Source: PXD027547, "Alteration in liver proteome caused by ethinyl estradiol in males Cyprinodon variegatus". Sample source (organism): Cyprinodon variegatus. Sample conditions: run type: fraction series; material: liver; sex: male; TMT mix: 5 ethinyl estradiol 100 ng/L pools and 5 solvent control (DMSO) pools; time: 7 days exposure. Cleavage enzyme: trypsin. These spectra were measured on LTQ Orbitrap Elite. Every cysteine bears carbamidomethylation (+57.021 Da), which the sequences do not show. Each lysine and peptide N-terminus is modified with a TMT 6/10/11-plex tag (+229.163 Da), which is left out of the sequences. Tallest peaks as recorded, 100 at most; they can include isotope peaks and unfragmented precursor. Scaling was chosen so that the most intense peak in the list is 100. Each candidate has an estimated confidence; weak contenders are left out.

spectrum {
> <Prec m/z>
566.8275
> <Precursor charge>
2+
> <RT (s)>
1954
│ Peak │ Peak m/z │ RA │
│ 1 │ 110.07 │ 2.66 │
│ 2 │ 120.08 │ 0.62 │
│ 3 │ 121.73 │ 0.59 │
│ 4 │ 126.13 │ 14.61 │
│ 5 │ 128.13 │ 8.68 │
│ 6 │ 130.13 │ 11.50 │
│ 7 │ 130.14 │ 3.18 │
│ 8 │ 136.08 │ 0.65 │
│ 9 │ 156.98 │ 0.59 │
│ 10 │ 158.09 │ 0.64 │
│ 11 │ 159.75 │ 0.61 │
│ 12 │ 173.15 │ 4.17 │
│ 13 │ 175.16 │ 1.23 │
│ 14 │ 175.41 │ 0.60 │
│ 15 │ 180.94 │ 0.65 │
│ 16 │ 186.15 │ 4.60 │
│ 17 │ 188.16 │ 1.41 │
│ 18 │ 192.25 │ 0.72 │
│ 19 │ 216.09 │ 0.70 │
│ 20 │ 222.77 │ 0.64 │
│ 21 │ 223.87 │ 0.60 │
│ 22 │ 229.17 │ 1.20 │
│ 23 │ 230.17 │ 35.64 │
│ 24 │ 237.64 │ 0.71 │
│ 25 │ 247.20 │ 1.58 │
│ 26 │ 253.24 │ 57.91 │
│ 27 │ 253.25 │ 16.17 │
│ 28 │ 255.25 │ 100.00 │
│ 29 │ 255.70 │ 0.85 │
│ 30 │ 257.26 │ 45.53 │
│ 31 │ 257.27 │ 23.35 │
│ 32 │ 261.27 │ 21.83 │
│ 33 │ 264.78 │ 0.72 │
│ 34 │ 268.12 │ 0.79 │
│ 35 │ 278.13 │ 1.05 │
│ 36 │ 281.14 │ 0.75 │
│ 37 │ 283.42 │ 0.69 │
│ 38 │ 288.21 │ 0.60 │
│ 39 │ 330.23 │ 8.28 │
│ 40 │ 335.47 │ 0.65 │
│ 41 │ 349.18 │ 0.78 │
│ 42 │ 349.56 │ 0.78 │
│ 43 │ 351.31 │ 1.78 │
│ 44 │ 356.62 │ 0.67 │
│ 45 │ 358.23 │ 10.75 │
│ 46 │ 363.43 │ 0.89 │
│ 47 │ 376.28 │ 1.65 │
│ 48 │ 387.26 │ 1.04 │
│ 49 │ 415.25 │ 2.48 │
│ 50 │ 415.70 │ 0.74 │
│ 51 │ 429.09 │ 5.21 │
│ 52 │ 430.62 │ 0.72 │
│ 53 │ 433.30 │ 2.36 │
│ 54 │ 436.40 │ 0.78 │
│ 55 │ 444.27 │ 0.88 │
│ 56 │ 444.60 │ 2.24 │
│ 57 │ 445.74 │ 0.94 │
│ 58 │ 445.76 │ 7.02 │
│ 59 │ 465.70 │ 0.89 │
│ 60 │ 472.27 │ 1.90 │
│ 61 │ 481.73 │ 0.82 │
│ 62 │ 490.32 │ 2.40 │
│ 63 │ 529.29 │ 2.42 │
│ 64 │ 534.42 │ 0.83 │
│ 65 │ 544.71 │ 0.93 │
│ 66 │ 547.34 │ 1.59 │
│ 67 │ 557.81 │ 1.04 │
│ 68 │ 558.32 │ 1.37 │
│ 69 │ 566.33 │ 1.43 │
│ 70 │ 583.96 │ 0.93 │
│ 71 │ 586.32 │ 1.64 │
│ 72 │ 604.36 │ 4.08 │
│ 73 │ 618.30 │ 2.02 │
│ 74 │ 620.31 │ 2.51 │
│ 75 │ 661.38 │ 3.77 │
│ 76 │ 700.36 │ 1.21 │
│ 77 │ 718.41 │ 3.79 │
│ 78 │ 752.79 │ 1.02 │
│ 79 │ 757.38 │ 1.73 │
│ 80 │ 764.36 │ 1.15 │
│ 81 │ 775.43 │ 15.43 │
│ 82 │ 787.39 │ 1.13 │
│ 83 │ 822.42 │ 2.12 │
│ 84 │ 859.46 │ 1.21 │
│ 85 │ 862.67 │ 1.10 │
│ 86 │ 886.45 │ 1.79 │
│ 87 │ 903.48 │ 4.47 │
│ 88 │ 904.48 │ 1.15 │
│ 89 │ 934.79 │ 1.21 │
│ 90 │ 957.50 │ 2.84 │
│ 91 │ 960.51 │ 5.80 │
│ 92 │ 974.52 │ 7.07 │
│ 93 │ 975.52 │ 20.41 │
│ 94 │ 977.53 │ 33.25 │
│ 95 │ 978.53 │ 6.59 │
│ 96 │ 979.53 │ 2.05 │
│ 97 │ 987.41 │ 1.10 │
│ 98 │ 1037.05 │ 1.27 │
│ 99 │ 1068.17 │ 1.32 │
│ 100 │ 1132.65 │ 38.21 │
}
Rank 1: QGGGGGGGK, strong, 90%
Modified residues: only the fixed ones
Formula: C41[13C]8H83N13[15N]2O15
Explained intensity: 30%
Organism: Cyprinodon variegatus
Measured neutral mass: 1131.640 Da
Fragment matches:
126.13  reporter ion
128.13  reporter ion
130.13  reporter ion
130.14  reporter ion
230.17  whole tag
330.23  a1
358.23  b1
376.28  y1
387.26  a2
415.25  b2
433.30  y2
444.27  a3
472.27  b3
490.32  y3
529.29  b4
547.34  y4
558.32  parent-NH3^2
586.32  b5
604.36  y5
661.38  y6
700.36  b7
718.41  y7
757.38  b8
775.43  y8
1132.65  parent